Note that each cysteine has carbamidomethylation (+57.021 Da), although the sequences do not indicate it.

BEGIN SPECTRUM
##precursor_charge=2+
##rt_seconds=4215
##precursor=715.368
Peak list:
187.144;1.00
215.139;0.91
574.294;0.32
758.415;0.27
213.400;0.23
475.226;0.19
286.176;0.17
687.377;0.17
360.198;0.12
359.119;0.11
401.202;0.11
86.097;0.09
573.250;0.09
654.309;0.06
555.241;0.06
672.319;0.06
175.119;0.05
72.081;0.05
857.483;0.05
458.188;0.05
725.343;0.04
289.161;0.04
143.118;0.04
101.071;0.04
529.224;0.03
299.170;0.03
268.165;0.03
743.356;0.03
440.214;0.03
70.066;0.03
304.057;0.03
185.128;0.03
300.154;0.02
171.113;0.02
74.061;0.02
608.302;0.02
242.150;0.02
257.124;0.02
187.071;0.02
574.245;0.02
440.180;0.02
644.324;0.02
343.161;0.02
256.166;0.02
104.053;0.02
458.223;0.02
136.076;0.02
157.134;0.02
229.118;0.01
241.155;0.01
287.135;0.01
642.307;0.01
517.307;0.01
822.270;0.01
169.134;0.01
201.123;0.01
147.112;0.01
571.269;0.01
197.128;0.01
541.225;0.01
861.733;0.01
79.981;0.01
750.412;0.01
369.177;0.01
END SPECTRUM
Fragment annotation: 175.119 (y1); 289.161 (y2); 360.198 (y3); 475.226 (y4); 574.294 (y5); 687.377 (y6); 758.415 (y7); 857.483 (y8); 608.302 (y12(2+)); 215.139 (b2); 286.176 (b3); 401.202 (b4); 458.223 (b5); 573.250 (b6); 672.319 (b7); 743.356 (b8); 197.128 (b2-H2O); 268.165 (b3-H2O); 440.214 (b5-H2O); 555.241 (b6-H2O); 654.309 (b7-H2O); 725.343 (b8-H2O); 74.061 (a1); 187.144 (a2); 644.324 (a7); 143.118 (internal VA-CO); 157.134 (internal LA-CO); 171.113 (internal VA); 185.128 (internal LA); 187.071 (internal AD); 300.154 (internal LAD); 343.161 (internal GDVA); 359.119 (internal ADGD); 72.081 (imm(V)); 86.097 (imm(L/I))
Possible identities:
1) TLADGDVAIVDANR (prob. 0.99)
Formula: C59H100N18O23
Calculated monoisotopic mass: 1428.7209 Da
Intensity explained: 85%
Backbone bonds with an ion: 12 of 13
Protein: Sulfide:quinone oxidoreductase, mitochondrial (CNAG_01981, J9W230)
Protein's organism: Cryptococcus neoformans
Measured neutral mass: 1428.721 Da
Order not shown by the fragments: T1-L2

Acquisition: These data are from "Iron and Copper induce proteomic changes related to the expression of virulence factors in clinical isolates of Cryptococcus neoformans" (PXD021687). Sample source (organism): Cryptococcus neoformans VNI. Experimental condition: strain: clinical isolate 2807 (VNI); material: cytoplasmic protein extract of yeast cells; medium: minimal medium. enzyme=trypsin. Mass spectrometer: Q Exactive HF.